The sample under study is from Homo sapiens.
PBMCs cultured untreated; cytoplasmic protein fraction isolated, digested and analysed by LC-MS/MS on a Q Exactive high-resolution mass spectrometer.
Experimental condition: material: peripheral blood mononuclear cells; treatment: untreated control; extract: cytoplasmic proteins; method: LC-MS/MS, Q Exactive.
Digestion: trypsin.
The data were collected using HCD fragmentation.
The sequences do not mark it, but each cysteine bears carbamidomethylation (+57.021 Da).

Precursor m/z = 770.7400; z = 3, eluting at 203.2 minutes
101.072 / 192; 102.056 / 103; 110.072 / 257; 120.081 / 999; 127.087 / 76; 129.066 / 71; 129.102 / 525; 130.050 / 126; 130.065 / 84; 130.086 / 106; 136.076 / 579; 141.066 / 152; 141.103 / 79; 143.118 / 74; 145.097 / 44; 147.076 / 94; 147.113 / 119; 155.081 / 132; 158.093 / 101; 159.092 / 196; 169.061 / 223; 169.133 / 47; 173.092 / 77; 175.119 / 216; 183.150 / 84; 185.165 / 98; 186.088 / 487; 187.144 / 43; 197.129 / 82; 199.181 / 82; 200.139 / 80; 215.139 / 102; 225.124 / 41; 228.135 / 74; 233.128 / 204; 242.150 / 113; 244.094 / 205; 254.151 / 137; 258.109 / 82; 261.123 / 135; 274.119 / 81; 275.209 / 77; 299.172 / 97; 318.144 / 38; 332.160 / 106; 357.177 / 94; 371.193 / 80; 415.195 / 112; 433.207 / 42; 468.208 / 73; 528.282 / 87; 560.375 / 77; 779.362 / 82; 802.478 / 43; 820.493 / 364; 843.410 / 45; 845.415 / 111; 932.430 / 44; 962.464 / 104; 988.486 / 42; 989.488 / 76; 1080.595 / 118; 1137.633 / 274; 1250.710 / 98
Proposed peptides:
  ANLQELDQ(deam)FLGPYPYATLKK (45%)
  ANLQ(deam)ELDQFLGPYPYATLKK (35%)
  ANLQELDQFLGPYPYATLKK at M+1 (10%)
Source protein: Protein AAR2 homolog (AAR2, Q9Y312) | Measured neutral mass: 2309.198 Da
Labelled peaks, assuming the first: 101.07 (Imm-Q); 102.06 (Imm-E); 120.08 (Imm-F); 127.09 (internal GP-CO); 129.10 (y1-H2O); 130.09 (y1-NH3); 136.08 (Imm-Y); 145.10 (internal AT-CO); 147.11 (y1); 155.08 (internal GP); 158.09 (a2); 169.06 (b2-NH3); 173.09 (internal AT); 186.09 (b2); 187.14 (internal TL-CO); 197.13 (internal TL-H2O); 200.14 (internal NL-CO); 215.14 (internal TL); 228.14 (internal NL); 233.13 (internal PY-CO); 242.15 (internal LQ); 258.11 (internal QE); 261.12 (internal PY); 275.21 (y2); 299.17 (b3); 318.14 (internal GPY); 332.16 (internal PYA); 371.19 (internal LQE); 415.20 (internal GPYP); 433.21 (internal PYAT); 560.38 (y5); 802.48 (y7-H2O); 820.49 (y7); 1137.63 (y10); 1250.71 (y11)